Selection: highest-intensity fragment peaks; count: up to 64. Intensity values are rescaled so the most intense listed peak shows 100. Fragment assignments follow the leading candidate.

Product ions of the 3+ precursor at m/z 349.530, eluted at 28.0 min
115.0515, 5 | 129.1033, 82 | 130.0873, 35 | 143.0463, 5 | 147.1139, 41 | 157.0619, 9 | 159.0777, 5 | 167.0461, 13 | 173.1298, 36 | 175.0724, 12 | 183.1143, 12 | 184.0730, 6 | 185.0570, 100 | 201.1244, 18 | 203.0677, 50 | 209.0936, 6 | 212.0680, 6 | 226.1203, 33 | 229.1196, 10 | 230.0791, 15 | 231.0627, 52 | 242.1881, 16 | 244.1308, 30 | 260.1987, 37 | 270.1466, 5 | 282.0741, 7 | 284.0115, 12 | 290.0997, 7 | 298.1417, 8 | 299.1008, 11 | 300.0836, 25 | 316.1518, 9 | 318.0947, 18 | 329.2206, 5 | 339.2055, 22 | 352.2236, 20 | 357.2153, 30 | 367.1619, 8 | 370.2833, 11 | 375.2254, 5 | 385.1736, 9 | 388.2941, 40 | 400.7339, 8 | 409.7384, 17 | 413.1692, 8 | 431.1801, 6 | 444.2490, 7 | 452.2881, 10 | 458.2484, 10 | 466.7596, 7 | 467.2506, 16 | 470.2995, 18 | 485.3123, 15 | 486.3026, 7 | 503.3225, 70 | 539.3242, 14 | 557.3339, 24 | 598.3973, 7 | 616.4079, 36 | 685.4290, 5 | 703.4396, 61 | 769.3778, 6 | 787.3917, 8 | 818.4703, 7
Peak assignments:
* 129.1033 = y1-H2O
* 503.3225 = y4
* 703.4396 = y6
* 147.1139 = y1
* 388.2941 = y3
* 260.1987 = y2
* 616.4079 = y5
* 130.0873 = y1-NH3
* 357.2153 = int LDK
* 300.0836 = int DN(deam)S-H2O
* 352.2236 = y6++
* 470.2995 = int LDKL
* 318.0947 = int DN(deam)S
* 201.1244 = a2
* 409.7384 = y7++
* 242.1881 = y2-H2O
* 467.2506 = y8++
* 485.3123 = y4-H2O
* 370.2833 = y3-H2O
* 458.2484 = y8-H2O++
* 229.1196 = b2
* 316.1518 = a3
* 400.7339 = y7-H2O++
* 413.1692 = b4-H2O
* 787.3917 = b7
* 818.4703 = y7
* 444.2490 = int SLDK
* 598.3973 = y5-H2O
* 431.1801 = b4
* 769.3778 = b7-H2O
* 685.4290 = y6-H2O
Proposed peptide: IDN(deam)SLDKLK (very high, 99%)
Elemental formula: C45H79N11O17; Monoisotopic mass: 1045.5655 Da; Explained intensity: 56%; Neutral mass: 1045.568 Da

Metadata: Sample source (organism): Homo sapiens. Protease: trypsin. Ion dissociation was performed by HCD.